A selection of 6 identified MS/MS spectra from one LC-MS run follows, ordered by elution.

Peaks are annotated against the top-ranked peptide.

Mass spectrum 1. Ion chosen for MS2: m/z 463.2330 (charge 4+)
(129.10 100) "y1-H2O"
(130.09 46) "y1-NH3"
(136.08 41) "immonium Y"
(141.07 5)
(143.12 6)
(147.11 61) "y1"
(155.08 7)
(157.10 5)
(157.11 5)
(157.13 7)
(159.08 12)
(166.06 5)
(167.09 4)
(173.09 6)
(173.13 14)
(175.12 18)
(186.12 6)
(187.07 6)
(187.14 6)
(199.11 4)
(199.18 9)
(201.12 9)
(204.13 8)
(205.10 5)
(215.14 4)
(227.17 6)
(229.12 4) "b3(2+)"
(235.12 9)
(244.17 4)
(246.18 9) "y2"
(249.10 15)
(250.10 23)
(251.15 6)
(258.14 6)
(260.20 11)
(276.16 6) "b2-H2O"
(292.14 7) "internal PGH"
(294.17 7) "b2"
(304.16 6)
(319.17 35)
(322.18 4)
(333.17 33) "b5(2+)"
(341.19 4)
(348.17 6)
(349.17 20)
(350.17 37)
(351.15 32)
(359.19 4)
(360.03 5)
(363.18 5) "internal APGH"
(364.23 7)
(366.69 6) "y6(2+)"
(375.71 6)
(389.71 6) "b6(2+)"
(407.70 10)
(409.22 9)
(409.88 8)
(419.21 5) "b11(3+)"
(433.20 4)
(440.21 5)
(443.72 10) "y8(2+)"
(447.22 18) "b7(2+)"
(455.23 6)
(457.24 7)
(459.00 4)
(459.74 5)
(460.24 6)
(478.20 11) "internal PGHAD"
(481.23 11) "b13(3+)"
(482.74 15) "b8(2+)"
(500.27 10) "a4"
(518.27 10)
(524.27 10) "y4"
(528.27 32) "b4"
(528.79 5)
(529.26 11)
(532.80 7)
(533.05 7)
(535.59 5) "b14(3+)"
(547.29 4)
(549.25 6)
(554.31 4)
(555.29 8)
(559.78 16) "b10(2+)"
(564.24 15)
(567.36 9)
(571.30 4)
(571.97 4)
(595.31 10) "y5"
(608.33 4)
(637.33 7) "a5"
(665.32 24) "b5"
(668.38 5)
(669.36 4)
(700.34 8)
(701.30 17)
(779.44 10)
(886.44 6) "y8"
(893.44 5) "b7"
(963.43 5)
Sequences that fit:
1) RHYAHIDAPGHADYVK: 99%

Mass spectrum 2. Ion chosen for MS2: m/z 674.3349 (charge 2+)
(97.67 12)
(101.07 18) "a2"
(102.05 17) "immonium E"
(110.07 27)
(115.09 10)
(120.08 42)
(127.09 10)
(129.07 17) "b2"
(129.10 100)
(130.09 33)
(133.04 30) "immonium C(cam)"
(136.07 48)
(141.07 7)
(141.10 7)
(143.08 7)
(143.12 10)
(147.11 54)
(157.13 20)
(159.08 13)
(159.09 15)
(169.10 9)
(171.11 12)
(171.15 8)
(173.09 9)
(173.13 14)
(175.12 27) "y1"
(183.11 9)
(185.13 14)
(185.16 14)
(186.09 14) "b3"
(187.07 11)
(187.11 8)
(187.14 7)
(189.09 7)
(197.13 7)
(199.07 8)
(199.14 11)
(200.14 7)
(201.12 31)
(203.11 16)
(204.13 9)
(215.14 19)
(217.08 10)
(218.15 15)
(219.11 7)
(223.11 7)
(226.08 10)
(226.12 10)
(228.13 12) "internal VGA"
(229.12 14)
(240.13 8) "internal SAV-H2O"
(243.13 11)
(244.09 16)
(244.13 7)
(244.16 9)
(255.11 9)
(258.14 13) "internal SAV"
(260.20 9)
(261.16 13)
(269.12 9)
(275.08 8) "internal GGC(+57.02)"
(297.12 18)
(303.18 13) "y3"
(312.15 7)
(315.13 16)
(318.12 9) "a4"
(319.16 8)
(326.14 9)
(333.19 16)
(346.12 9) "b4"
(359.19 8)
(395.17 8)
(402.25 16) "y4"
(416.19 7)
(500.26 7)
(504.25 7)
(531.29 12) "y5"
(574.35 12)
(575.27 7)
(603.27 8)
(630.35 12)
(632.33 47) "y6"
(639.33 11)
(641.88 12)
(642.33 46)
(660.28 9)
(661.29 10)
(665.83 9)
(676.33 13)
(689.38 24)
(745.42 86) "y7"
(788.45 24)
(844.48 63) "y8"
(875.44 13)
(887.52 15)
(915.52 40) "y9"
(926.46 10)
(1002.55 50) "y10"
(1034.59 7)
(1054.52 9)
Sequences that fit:
1) AGGC(+57.02)SAVITEVGAR: 99%

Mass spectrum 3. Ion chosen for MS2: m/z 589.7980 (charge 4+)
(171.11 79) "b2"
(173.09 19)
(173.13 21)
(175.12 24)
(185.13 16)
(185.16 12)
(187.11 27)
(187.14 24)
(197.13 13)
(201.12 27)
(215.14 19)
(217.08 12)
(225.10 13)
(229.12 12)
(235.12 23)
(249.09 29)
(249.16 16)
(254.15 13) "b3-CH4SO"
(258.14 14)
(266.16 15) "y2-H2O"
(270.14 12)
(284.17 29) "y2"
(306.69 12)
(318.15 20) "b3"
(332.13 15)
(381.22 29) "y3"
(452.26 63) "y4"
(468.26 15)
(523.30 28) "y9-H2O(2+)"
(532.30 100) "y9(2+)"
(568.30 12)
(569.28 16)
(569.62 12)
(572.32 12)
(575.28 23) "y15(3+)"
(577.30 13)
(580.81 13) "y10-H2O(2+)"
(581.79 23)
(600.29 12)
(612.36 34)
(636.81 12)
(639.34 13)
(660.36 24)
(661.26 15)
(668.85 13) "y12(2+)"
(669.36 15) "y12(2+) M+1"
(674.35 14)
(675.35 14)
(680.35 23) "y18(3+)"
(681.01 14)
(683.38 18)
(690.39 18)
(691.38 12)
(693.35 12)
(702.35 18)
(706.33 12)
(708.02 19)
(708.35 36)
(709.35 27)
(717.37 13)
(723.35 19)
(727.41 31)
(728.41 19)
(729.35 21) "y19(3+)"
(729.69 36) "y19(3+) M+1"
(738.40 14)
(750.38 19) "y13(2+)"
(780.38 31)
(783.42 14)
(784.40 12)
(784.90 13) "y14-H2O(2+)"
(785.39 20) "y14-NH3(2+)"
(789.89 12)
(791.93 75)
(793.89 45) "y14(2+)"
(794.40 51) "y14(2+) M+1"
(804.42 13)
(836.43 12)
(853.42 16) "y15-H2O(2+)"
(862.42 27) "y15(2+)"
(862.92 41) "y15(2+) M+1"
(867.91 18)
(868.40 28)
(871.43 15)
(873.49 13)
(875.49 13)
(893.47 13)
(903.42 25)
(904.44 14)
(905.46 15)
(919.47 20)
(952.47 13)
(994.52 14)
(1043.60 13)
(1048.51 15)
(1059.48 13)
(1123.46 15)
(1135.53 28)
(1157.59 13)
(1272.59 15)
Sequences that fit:
1) GIM(+15.99)TTIHSYTGDQRVLDAPHK: 99%

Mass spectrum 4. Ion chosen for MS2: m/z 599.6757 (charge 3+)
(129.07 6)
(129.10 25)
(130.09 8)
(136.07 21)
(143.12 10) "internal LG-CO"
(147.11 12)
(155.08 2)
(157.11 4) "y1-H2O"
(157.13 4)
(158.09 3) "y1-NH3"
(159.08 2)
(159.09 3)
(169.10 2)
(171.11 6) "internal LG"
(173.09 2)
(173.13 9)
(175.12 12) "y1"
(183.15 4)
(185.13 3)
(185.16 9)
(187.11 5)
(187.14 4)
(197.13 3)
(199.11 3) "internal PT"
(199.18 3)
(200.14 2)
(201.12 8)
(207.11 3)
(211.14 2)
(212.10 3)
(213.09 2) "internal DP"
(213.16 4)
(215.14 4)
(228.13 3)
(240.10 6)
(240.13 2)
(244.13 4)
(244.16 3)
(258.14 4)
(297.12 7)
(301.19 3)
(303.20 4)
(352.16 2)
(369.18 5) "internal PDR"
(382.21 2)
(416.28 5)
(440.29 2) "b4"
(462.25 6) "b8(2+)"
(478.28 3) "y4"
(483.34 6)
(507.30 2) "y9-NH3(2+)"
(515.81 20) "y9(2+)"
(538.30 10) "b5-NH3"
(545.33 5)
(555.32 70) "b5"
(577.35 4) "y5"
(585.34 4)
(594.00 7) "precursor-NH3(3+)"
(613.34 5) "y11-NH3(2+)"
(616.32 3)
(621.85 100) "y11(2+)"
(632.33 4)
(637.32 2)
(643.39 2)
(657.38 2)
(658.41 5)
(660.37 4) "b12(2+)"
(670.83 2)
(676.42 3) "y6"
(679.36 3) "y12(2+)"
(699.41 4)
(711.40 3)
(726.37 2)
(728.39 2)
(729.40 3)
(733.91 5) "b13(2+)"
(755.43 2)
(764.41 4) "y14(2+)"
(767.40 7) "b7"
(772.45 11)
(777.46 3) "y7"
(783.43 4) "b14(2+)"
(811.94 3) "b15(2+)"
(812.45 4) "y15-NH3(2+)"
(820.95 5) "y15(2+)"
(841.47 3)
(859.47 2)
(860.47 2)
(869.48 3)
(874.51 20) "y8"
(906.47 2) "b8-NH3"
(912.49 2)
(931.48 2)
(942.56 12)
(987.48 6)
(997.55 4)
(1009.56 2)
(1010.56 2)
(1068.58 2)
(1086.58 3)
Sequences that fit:
1) RLGIDPDRPTVVFVGR: 99%
Likely also present: TVGVLADLQGPK (2+, m/z 599.35): y1 147.11, b2 201.12, y2 244.16, b3 258.14, y3 301.19, y7 728.39, y8 841.47

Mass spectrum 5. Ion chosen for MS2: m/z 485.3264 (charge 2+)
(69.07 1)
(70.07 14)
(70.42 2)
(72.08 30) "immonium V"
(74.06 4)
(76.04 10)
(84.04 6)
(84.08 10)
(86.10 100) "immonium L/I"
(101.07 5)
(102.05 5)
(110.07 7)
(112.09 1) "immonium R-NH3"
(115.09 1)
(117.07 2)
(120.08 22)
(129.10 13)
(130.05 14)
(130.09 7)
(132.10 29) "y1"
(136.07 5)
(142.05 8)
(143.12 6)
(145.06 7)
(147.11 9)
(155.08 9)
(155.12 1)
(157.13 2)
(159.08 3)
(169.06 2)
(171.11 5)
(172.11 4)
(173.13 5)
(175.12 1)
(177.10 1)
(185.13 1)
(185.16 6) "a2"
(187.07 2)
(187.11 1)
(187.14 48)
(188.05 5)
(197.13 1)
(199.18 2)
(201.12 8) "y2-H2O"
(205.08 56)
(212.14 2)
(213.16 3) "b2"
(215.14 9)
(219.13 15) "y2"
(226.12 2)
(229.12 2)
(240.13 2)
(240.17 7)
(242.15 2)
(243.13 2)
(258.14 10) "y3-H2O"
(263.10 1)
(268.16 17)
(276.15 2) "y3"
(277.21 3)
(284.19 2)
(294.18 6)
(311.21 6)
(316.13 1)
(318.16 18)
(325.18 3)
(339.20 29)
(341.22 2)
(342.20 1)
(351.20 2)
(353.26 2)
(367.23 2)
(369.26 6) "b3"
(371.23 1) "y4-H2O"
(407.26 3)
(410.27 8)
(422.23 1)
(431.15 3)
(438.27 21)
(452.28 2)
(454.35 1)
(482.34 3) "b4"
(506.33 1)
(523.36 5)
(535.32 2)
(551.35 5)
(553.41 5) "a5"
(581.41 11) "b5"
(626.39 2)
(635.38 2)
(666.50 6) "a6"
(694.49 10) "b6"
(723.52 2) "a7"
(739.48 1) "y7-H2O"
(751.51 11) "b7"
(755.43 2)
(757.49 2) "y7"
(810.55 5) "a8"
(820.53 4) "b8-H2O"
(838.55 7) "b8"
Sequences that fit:
1) VLRIVLGSL: 99%

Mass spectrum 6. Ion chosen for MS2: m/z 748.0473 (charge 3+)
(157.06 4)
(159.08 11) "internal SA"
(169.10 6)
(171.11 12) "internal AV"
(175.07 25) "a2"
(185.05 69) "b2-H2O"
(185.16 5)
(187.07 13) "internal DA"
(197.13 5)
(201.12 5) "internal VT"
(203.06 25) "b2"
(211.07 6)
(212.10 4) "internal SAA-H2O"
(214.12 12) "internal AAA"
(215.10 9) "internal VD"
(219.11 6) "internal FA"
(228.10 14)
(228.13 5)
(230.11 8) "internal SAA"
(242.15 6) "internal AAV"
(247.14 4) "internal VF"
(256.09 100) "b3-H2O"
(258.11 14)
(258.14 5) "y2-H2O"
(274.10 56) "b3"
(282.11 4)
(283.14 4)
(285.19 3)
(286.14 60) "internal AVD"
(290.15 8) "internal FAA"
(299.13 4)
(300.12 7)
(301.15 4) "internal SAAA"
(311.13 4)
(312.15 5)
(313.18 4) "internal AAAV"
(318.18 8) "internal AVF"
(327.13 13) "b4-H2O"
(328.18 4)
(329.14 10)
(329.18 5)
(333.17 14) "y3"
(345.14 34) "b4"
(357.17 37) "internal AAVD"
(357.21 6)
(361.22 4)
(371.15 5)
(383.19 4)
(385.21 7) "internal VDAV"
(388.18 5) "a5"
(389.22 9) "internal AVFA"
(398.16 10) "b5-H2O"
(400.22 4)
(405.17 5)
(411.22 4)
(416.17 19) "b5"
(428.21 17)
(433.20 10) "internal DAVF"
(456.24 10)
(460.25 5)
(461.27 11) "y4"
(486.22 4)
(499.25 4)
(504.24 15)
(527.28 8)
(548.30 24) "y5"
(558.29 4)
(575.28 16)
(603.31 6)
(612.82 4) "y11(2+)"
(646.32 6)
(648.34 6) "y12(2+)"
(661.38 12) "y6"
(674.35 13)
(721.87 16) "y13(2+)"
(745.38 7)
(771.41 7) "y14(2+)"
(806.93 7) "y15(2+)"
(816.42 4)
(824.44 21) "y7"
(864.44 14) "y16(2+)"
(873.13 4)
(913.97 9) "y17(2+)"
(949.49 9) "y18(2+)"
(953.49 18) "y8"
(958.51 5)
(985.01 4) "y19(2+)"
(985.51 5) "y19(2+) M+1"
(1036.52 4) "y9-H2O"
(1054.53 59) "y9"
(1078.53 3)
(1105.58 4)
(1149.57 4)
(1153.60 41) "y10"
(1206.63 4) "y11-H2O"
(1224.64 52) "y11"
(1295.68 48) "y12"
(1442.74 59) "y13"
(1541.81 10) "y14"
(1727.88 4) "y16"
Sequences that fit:
1) DSAAAVDAVFAAVTEYLSKGEK: 99%

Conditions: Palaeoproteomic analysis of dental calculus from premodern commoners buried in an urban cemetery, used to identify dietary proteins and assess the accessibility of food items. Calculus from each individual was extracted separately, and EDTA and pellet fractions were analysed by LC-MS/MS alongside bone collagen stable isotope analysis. Sample conditions: organism: Homo sapiens; material: dental calculus (archaeological). Proteolysis: trypsin. Mass spectrometer: Q Exactive Plus. Fragmentation method: HCD.